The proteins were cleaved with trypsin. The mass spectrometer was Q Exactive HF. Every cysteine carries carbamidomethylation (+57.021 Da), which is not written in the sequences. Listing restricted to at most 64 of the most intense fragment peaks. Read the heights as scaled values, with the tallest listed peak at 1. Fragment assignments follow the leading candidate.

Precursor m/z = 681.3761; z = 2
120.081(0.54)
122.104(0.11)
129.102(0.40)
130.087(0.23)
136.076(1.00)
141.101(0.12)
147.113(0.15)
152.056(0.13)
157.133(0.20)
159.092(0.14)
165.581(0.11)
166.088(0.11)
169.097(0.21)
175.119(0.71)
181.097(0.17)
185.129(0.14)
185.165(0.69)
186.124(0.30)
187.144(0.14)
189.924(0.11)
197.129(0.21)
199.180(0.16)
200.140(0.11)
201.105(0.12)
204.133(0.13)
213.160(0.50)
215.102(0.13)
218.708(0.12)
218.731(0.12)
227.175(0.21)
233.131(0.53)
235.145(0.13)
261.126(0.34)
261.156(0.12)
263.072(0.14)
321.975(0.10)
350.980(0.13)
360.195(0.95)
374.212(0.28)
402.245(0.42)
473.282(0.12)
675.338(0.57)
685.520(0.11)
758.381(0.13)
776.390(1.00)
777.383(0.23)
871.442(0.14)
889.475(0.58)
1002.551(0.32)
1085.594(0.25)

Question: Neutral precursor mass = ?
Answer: By the relation M = (m/z − 1.00728) × 2, M is 1360.738 Da.

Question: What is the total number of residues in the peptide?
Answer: Its length is 12 residues.

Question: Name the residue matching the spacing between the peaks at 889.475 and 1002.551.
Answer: The observed gap, 113.076, agrees with the residue mass of leucine or isoleucine (L/I), 113.084.

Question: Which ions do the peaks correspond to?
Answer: 175.119: y(1), 402.245: y(3), 675.338: y(6), 776.390: y(7), 889.475: y(8), 1002.551: y(9), 213.160: b(2), 360.195: b(3), 473.282: b(4), 758.381: y(7)-H2O, 1085.594: y(10)-CH4SO, 185.165: a(2), 199.180: internal LL-CO, 227.175: internal LL, 233.131: internal M[Oxidation]L-CO, 261.126: internal M[Oxidation]L, 374.212: internal M[Oxidation]LL

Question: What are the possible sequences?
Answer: LVM[Oxidation]LLTGTDNIR (0.99)

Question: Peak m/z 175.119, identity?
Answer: The ion at m/z 175.119 is y(1), corresponding to the last residue (R), charge 1+.

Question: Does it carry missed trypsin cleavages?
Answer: None present.

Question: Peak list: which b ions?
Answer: b2, b3 and b4.

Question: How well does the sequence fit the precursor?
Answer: Computed m/z 681.3765, giving -0.6 ppm error.